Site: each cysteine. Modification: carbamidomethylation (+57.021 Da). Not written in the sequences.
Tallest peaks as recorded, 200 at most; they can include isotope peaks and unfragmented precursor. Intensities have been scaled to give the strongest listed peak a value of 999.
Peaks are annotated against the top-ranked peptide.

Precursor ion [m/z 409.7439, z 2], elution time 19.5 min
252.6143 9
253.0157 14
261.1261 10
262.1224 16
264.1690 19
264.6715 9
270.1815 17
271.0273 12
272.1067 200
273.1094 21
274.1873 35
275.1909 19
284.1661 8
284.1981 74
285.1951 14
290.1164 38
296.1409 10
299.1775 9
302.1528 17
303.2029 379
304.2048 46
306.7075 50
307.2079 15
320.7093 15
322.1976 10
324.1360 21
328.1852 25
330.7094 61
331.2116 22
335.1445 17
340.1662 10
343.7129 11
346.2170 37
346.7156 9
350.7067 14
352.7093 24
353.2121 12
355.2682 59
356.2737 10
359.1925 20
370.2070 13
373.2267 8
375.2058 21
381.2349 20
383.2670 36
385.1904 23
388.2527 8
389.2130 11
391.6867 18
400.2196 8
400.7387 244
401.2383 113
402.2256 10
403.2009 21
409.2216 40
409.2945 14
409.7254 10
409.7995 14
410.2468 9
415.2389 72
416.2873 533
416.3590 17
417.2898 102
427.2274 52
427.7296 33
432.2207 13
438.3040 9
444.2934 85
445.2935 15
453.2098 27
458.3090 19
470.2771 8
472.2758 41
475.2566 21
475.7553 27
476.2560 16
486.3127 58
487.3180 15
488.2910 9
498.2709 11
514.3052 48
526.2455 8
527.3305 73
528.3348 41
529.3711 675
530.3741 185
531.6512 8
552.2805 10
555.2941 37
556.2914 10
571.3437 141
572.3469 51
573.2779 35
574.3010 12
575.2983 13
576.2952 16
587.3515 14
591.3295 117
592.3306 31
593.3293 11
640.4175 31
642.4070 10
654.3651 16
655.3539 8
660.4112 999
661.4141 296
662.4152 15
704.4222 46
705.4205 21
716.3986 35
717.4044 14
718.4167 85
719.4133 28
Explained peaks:
* 660.4112 = y6
* 529.3711 = y5
* 416.2873 = y4
* 303.2029 = y3
* 661.4141 = y6 13C
* 400.7387 = precursor-H2O++
* 272.1067 = b3-H2O
* 530.3741 = y5 13C
* 401.2383 = precursor-H2O++ 13C
* 417.2898 = y4 13C
* 284.1981 = internal LLG
* 415.2389 = internal MLLG
* 330.7094 = y6++
* 304.2048 = y3 13C
* 290.1164 = b3
* 555.2941 = b6-H2O
* 383.2670 = internal LLGV
* 385.1904 = b4-H2O
* 331.2116 = y6++ 13C
* 273.1094 = b3-H2O 13C
* 375.2058 = a4
* 403.2009 = b4
* 381.2349 = y7++
* 270.1815 = internal LGV
* 654.3651 = b7-H2O
* 262.1224 = a3
* 662.4152 = y6 13C2
* 498.2709 = b5-H2O
* 322.1976 = y6-NH3++
Match: GTMLLGVK
Chance of being right: 0.99
PTMs: none
Elemental formula: C36H67N9O10S
Calculated mass: 817.4732 Da
Precursor mass error: +0.1 ppm
Intensity explained: 67%
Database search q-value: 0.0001
Measured neutral mass: 817.473 Da

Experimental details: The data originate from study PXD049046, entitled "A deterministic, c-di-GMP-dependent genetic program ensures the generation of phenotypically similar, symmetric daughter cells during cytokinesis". Sample source (organism): Myxococcus xanthus. Conditions of this sample: material: cells; treatment: biotin 100 µM and cephalexin 35 µg/ml; time: 4 h; medium: 1% CTT liquid medium; extract: streptavidin enrichment of biotinylated proteins, on-bead tryptic digest. Protease used: trypsin. Instrument used: Orbitrap Exploris 480. Fragmentation used: HCD.